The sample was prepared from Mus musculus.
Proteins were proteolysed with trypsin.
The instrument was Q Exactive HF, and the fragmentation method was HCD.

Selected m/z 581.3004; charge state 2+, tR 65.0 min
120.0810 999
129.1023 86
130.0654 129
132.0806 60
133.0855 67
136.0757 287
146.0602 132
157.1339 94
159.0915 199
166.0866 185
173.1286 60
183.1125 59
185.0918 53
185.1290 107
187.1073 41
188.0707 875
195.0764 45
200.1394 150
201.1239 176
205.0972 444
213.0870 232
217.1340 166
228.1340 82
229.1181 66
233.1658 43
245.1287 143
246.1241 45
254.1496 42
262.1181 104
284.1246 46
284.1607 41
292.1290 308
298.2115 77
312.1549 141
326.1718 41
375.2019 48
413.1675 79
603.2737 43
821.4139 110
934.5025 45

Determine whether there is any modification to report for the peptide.
Modifications to report: none.

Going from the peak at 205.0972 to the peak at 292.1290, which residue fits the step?
With a residue mass of 87.0320, serine (S) matches the gap of 87.0318.

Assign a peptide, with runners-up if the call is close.
LALFNPDVSW
Match confidence: 0.99
Competing matches: none

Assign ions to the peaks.
- 120.0810: imm. F
- 157.1339: a2
- 159.0915: imm. W
- 185.1290: b2
- 205.0972: y1
- 292.1290: y2
- 298.2115: b3
- 312.1549: int PDV
- 375.2019: int LFN
- 603.2737: y5

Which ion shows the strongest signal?
m/z 120.0810 is labelled imm. F, which refers to the immonium ion of phenylalanine.

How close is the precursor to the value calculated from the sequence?
Taking 581.3006 as the calculated m/z, the error equals -0.3 ppm.